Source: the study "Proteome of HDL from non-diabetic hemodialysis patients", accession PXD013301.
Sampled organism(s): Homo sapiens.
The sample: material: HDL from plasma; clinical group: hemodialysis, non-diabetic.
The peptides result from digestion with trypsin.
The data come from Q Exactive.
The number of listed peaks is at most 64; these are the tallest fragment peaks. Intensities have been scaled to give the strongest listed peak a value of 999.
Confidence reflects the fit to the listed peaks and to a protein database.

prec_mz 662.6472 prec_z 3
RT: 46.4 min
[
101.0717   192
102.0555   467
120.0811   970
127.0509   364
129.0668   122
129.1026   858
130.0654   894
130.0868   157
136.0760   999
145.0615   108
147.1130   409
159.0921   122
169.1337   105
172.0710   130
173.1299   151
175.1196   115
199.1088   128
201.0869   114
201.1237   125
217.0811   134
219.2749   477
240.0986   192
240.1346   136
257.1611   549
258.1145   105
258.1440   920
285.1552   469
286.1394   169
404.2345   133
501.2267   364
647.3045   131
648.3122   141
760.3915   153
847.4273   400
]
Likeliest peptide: [Carbamidomethyl]-NLTDFAEQYSIQDWAK, high, 90%
Molecular formula: C89H128N22O30; Calculated monoisotopic mass: 1984.9167 Da; Error: +1.6 ppm; Explained intensity: 62%; Taxon: Homo sapiens; Neutral mass: 1984.920 Da
Explained peaks: 101.0717 immonium Q | 102.0555 immonium E | 120.0811 immonium F | 129.1026 y1-H2O | 130.0868 y1-NH3 | 136.0760 immonium Y | 147.1130 y1 | 159.0921 immonium W | 172.0710 b1 | 201.0869 int. AE | 201.1237 y2-NH3 | 217.0811 int. TD | 257.1611 a2 | 285.1552 b2 | 404.2345 y3 | 501.2267 b4 | 647.3045 y5 | 760.3915 y6 | 847.4273 y7